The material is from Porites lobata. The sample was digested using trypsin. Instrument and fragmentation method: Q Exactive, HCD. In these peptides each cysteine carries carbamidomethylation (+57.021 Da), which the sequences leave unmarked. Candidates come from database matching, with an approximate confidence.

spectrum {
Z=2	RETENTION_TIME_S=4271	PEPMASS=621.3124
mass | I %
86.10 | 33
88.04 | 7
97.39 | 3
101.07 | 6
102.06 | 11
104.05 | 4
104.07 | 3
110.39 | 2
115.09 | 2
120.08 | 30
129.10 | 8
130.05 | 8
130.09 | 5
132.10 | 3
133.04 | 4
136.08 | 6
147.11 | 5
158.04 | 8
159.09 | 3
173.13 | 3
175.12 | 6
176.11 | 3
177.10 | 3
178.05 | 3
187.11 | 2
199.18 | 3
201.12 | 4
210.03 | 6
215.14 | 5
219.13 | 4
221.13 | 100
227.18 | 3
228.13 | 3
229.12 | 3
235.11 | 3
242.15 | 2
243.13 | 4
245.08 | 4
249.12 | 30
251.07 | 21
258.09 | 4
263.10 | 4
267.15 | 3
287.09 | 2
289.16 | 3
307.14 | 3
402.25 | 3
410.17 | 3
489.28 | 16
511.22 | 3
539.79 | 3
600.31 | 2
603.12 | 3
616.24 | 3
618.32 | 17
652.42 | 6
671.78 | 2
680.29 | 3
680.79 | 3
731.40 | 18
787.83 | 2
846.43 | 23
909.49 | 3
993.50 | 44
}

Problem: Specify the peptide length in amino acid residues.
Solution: 10 amino acid residues.

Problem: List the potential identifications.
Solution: TFFDLESLNR (0.99)

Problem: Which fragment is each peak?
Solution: 175.12 is y1, 289.16 is y2, 402.25 is y3, 489.28 is y4, 618.32 is y5, 731.40 is y6, 846.43 is y7, 993.50 is y8, 249.12 is b2, 511.22 is b4, 600.31 is y5-H2O, 221.13 is a2, 173.13 is int SL-CO, 201.12 is int SL, 215.14 is int LE-CO, 228.13 is int LN, 229.12 is int DL, 235.11 is int FD-CO, 243.13 is int LE, 263.10 is int FD, 410.17 is int FFD, 86.10 is immonium L/I, 88.04 is immonium D, 102.06 is immonium E, 120.08 is immonium F

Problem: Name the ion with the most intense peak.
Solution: m/z 221.13 is assigned as a2, that is, the first 2 residues (TF), charge 1+, minus CO.

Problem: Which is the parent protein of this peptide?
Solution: GDP-fucose protein O-fucosyltransferase 2 (PLOB_00041228, A0ABN8PCD3), residues 119 to 128.

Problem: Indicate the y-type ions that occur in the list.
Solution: y1, y2, y3, y4, y5, y6, y7 and y8.